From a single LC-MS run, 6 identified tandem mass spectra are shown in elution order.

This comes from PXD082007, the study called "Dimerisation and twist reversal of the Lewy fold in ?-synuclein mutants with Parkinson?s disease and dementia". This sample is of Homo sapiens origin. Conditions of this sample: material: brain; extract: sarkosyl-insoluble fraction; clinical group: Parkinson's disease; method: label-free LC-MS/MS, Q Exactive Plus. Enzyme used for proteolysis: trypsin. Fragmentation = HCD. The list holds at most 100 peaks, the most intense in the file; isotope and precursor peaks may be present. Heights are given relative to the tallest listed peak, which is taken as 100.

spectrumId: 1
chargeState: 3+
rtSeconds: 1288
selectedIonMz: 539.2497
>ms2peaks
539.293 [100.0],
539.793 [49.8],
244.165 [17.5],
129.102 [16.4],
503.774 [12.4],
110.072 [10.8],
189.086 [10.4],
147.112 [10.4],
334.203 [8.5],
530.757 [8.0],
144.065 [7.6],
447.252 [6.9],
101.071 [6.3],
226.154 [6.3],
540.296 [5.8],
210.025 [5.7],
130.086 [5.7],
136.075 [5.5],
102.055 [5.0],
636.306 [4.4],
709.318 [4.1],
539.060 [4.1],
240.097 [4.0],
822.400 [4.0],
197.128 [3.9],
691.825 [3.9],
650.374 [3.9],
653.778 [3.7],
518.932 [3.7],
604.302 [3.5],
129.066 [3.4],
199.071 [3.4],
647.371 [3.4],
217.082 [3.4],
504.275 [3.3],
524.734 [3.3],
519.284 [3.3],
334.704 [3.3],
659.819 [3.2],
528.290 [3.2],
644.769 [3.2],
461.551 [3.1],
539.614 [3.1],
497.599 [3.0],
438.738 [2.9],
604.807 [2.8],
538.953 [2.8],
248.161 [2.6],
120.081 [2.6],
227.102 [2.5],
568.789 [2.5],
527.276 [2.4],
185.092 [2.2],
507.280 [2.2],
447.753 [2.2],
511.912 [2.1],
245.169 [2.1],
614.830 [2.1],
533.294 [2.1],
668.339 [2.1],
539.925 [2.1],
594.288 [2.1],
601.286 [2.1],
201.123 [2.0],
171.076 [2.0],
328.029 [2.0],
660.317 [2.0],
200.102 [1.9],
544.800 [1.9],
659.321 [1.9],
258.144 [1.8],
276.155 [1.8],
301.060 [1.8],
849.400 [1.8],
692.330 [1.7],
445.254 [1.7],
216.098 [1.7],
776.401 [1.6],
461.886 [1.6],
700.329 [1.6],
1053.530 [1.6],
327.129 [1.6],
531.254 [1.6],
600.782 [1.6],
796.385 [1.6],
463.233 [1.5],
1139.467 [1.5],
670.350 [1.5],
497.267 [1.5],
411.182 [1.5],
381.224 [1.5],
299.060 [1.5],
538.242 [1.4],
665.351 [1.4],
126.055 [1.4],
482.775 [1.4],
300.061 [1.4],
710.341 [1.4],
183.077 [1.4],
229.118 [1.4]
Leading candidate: DTQAM(ox)KEMHFHPK (98%)
Modifications: oxidation on M5
Elemental formula: C69H106N20O21S2
Matched intensity: 28%
Annotated peaks:
101.071: immonium Q
102.055: immonium E
110.072: immonium H
120.081: immonium F
129.102: y1-H2O
130.086: y1-NH3
147.112: y1
189.086: a2
199.071: b2-H2O
217.082: b2
226.154: y2-H2O
244.165: y2
245.169: y2 13C
327.129: b3-H2O
381.224: y3
527.276: y8^2+
528.290: y4
568.789: y9-CH4SO^2+
600.782: y9^2+
601.286: y9^2+ 13C
604.302: y10-CH4SO^2+
604.807: y10-CH4SO^2+ 13C
636.306: y10^2+
665.351: y5
691.825: y11-NH3^2+
692.330: y11-NH3^2+ 13C
700.329: y11^2+
796.385: y6
1053.530: y8

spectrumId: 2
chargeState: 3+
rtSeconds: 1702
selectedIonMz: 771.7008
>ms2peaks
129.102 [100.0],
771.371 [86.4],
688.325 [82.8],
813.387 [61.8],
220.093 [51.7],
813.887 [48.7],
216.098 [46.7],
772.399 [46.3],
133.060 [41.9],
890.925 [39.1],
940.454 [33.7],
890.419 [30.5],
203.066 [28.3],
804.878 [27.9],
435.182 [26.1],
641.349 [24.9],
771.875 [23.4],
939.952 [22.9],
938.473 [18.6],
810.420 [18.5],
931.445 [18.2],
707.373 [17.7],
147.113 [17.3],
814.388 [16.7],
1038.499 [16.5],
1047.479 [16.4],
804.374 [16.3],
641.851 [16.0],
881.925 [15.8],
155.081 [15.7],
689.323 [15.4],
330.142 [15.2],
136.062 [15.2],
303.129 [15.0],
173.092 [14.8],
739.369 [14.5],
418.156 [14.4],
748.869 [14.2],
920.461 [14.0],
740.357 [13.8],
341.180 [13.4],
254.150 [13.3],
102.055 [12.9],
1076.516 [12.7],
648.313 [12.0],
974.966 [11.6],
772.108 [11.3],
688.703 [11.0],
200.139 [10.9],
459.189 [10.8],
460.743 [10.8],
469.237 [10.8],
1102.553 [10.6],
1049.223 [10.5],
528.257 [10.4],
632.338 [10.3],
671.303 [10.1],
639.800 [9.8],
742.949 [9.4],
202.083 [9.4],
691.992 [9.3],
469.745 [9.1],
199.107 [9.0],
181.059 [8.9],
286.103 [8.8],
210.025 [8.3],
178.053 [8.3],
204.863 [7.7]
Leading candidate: EGRQGPGKQPMETTQPGVSQSN (90%)
Modifications: none
Elemental formula: C93H153N31O36S
Matched intensity: 62%
Annotated peaks:
102.055: a1
133.060: y1
155.081: int(GP)
202.083: y2-H2O
203.066: y2-NH3
216.098: int(SQ)
220.093: y2
254.150: int(PGV)
303.129: int(SQS)
330.142: y3-H2O
341.180: int(PGVS)
418.156: y4-NH3
435.182: y4
459.189: int(PMET)
460.743: b9-H2O^2+
469.237: int(PGVSQ)
469.745: b9^2+
528.257: b5
639.800: b12-NH3^2+
648.313: b12^2+
671.303: y7-NH3
688.325: y7
689.323: y7 13C
740.357: b14-H2O^2+
804.374: b15-H2O^2+
804.878: b15-NH3^2+
810.420: b8
813.387: b15^2+
813.887: b15^2+ 13C
814.388: b15^2+ 13C2
881.925: b17-NH3^2+
890.419: b17^2+
890.925: b17^2+ 13C
920.461: b9-H2O
931.445: b18-NH3^2+
938.473: b9
939.952: b18^2+
940.454: b18^2+ 13C
974.966: b19-NH3^2+
1038.499: b20-H2O^2+

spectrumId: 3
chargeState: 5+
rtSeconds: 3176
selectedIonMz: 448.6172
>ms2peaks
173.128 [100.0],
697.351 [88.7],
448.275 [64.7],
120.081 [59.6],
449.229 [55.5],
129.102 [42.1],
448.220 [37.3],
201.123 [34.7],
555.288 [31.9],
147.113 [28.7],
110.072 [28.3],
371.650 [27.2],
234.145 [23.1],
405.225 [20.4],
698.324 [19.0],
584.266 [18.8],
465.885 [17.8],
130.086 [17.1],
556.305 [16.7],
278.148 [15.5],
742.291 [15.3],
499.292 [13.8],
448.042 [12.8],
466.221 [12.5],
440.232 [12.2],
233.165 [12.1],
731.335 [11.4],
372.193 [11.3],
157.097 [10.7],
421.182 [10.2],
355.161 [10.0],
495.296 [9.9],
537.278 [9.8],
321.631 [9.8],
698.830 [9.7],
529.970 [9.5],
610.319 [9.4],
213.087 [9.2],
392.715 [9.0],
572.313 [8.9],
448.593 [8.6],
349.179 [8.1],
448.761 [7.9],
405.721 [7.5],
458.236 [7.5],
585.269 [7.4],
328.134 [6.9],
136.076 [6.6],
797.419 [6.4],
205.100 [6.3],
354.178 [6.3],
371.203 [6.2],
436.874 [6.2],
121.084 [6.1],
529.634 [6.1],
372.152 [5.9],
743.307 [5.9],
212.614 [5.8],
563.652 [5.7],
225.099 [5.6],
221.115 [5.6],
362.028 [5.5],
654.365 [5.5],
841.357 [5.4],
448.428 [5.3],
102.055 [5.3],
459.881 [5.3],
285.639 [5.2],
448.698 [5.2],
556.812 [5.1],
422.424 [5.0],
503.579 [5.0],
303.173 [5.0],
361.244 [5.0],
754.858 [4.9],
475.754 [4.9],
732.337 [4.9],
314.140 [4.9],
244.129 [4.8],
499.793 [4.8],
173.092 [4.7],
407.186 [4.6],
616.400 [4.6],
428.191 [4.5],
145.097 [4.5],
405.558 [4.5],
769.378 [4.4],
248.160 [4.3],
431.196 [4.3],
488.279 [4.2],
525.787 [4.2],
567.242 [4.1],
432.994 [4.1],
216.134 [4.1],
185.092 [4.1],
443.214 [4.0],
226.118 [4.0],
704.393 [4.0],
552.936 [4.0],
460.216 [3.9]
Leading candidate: KDQPDFISHRMDDVPSHSK (99%)
Modifications: none
Elemental formula: C95H147N29O32S
Matched intensity: 34%
Annotated peaks:
110.072: immonium H
120.081: immonium F
121.084: immonium F 13C
129.102: y1-H2O
130.086: y1-NH3
147.113: y1
216.134: a2
226.118: b2-H2O
234.145: y2
244.129: b2
278.148: y5^2+
354.178: b3-H2O
355.161: b3-NH3
371.203: y3
436.874: y11^3+
458.236: y4
465.885: y12^3+
466.221: y12^3+ 13C
503.579: y13^3+
537.278: y5-H2O
555.288: y5
567.242: b5-NH3
584.266: b5
585.269: b5 13C
698.324: y12^2+
698.830: y12^2+ 13C
731.335: b6
732.337: b6 13C
754.858: y13^2+
769.378: y7

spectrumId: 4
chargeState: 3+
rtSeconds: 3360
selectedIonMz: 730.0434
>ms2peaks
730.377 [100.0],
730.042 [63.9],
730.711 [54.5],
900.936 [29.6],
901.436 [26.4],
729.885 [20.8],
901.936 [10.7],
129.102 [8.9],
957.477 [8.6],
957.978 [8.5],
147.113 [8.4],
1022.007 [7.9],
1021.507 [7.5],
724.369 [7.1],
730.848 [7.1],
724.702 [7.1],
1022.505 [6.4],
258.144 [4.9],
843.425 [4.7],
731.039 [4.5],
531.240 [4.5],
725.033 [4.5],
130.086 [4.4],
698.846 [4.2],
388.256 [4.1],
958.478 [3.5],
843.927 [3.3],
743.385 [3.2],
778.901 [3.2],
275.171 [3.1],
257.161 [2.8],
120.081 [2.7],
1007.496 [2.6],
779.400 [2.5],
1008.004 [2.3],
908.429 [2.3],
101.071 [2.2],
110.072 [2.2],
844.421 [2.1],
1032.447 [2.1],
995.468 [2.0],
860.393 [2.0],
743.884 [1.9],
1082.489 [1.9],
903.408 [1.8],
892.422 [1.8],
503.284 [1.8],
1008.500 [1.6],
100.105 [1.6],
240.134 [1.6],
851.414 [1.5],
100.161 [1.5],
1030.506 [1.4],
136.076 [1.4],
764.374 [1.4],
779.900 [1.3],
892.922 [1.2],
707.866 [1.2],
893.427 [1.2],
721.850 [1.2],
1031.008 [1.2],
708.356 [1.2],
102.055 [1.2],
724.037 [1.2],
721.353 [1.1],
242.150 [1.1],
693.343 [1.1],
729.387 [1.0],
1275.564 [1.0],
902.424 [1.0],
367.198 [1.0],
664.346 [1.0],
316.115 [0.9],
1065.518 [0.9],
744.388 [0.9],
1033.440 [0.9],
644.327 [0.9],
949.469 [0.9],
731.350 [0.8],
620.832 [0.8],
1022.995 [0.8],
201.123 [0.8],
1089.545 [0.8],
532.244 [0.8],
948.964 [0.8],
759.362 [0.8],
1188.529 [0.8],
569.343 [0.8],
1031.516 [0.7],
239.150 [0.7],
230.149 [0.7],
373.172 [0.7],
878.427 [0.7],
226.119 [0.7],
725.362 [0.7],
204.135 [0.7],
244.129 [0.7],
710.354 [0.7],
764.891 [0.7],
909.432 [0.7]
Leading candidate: RELAVVRQQC(cam)SSAAEDLQK (99%)
Modifications: carbamidomethylation on C10
Elemental formula: C89H154N30O32S
Matched intensity: 82%
Annotated peaks:
101.071: immonium Q
102.055: immonium E
129.102: y1-H2O
130.086: y1-NH3
147.113: y1
242.150: int(LQ)
257.161: y2-H2O
258.144: y2-NH3
275.171: y2
316.115: int(AED)
388.256: y3
503.284: y4
569.343: b5
620.832: b10^2+
664.346: b11^2+
707.866: b12^2+
724.037: parent-H2O^3+
724.369: parent-NH3^3+
724.702: parent-NH3^3+ 13C
725.033: parent-NH3^3+ 13C2
725.362: parent-NH3^3+ 13C3
730.042: parent^3+
730.377: parent^3+ 13C
730.711: parent^3+ 13C2
743.385: b13^2+
743.884: b13^2+ 13C
744.388: b13^2+ 13C2
778.901: b14^2+
779.400: b14^2+ 13C
779.900: b14^2+ 13C2
843.425: b15^2+
843.927: b15^2+ 13C
844.421: b15^2+ 13C2
851.414: y15-NH3^2+
892.422: b16-NH3^2+
892.922: b16-NH3^2+ 13C
893.427: b16-NH3^2+ 13C2
900.936: b16^2+
901.436: b16^2+ 13C
901.936: b16^2+ 13C2
948.964: b17-NH3^2+
949.469: b17-NH3^2+ 13C
957.477: b17^2+
957.978: b17^2+ 13C
958.478: b17^2+ 13C2
1007.496: y18-H2O^2+
1008.004: y18-H2O^2+ 13C
1008.500: y18-H2O^2+ 13C2
1021.507: b18^2+
1022.007: b18^2+ 13C
1022.505: b18^2+ 13C2
Probable second peptide in the scan: LASGVEGSDIPDDGK (2+), giving y2 204.135, y5 531.240, y6 644.327, y9 903.408, y10 1032.447, y13 1275.564

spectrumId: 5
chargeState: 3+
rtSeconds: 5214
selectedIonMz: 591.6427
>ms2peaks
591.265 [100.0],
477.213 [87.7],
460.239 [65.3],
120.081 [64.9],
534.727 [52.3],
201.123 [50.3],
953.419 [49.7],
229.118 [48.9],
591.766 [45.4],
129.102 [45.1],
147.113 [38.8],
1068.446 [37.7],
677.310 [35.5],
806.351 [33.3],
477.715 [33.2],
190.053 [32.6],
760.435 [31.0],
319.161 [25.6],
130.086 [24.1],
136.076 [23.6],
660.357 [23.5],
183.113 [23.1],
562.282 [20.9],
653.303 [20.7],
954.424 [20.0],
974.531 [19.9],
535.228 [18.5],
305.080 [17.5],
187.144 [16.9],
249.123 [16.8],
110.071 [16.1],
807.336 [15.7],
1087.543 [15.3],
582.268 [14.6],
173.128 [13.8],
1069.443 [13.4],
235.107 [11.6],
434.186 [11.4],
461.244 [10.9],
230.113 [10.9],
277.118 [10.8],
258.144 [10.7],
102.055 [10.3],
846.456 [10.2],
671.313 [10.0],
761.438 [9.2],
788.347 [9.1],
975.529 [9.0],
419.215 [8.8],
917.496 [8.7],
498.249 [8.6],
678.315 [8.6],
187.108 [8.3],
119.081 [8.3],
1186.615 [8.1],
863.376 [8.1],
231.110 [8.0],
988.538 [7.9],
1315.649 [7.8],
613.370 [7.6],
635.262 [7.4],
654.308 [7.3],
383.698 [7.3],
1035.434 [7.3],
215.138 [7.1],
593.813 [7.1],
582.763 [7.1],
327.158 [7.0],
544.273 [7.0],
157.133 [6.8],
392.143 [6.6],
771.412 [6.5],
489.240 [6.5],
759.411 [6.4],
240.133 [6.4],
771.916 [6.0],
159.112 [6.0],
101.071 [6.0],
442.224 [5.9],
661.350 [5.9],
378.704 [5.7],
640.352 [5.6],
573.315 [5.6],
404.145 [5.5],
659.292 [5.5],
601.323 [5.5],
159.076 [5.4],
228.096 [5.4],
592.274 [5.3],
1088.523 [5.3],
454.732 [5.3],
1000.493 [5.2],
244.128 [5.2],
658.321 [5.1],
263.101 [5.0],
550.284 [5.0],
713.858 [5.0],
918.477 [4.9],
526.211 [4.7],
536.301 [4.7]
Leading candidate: LSSAVEVSSC(cam)ITTYKK (99%)
Modifications: carbamidomethylation on C10
Elemental formula: C76H129N19O27S
Matched intensity: 17%
Annotated peaks:
102.055: immonium E
129.102: y1-H2O
130.086: y1-NH3
136.076: immonium Y
147.113: y1
173.128: a2
183.113: b2-H2O
201.123: b2
544.273: y9^2+
593.813: y10^2+
640.352: y5
658.321: y11^2+
1000.493: y8
1087.543: y9
1186.615: y10
1315.649: y11

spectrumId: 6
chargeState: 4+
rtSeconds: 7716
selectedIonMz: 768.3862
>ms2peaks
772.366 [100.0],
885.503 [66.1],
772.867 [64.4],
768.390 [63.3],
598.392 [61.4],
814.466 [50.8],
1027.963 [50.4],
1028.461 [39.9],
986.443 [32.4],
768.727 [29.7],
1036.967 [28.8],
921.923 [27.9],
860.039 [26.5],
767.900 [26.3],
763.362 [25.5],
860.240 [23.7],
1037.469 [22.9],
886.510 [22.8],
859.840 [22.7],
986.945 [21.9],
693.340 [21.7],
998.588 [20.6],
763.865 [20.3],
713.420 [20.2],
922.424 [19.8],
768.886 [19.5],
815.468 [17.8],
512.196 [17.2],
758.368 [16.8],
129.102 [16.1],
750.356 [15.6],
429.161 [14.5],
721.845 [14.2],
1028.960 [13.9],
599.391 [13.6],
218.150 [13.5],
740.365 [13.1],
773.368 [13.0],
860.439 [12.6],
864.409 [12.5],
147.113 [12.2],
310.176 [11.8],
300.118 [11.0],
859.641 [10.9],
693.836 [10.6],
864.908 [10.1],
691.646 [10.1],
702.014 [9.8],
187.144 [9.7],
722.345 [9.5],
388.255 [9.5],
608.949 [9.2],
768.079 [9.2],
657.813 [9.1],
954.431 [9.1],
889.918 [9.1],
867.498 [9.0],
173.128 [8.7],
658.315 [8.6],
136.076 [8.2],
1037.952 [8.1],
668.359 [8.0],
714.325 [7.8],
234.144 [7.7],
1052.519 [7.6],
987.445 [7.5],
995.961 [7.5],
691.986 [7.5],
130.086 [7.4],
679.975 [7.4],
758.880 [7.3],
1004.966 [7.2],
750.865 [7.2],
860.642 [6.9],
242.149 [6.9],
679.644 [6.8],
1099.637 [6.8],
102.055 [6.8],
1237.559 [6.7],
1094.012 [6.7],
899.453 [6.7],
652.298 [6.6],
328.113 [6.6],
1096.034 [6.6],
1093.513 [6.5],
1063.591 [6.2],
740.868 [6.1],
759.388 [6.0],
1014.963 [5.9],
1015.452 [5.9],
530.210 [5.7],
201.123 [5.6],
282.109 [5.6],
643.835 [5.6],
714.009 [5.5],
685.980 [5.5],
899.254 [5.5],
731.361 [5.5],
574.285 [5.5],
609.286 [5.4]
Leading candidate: GRM(ox)GPPGRDSSSLAGTPSDETLATDPLGLAK (98%)
Modifications: oxidation on M3
Elemental formula: C127H212N38O48S
Matched intensity: 62%
Annotated peaks:
102.055: immonium E
129.102: y1-H2O
130.086: y1-NH3
147.113: y1
201.123: y2-NH3
218.150: y2
242.149: int(LAG)
282.109: int(PSD-H2O)
300.118: int(PSD)
388.255: y4
429.161: int(PSDE)
530.210: int(PSDET)
598.392: y6
599.391: y6 13C
657.813: b13^2+
658.315: b13^2+ 13C
691.646: b21^3+
691.986: b21^3+ 13C
713.420: y7
721.845: b15^2+
722.345: b15^2+ 13C
763.362: b16-H2O^2+
763.865: b16-H2O^2+ 13C
772.366: b16^2+
772.867: b16^2+ 13C
773.368: b16^2+ 13C2
814.466: y8
815.468: y8 13C
864.409: b18^2+
864.908: b18^2+ 13C
867.498: y9-H2O
885.503: y9
886.510: y9 13C
921.923: b19^2+
922.424: b19^2+ 13C
986.443: b20^2+
986.945: b20^2+ 13C
987.445: b20^2+ 13C2
998.588: y10
1027.963: b21-H2O^2+
1028.461: b21-H2O^2+ 13C
1028.960: b21-H2O^2+ 13C2
1036.967: b21^2+
1037.469: b21^2+ 13C
1093.513: b22^2+
1094.012: b22^2+ 13C
1099.637: y11